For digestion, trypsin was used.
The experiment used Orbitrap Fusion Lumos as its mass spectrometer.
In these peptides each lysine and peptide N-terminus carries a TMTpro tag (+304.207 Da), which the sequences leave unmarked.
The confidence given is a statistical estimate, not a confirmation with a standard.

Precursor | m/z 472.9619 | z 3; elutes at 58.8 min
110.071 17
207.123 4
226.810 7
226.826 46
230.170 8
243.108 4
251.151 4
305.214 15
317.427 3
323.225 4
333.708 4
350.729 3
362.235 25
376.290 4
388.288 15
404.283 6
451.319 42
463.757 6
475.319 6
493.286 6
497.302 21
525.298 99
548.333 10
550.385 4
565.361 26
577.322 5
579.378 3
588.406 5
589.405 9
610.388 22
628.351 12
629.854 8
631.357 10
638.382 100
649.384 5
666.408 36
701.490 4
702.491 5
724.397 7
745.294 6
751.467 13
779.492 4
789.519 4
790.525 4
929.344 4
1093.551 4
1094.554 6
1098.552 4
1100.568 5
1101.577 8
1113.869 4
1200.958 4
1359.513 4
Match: GYIITNK - 0.99
Formula: C53[13C]14H111N11[15N]4O17 | Calculated monoisotopic mass: 1415.8633 Da | Error: +0.4 ppm | Intensity explained: 61% | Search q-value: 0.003
Ions assigned:
y1+ +K 451.319
y2+ +N 565.361
y3+ +T 666.408
y3++ 333.708
y4+ +I 779.492
b1+ +G 362.235
b2+ +Y 525.298
b3+ +I 638.382
b4+ +I 751.467
y2-NH3+ 548.333
y3-NH3+ 649.384
a2+ 497.302
a3+ 610.388
cleaved tag 305.214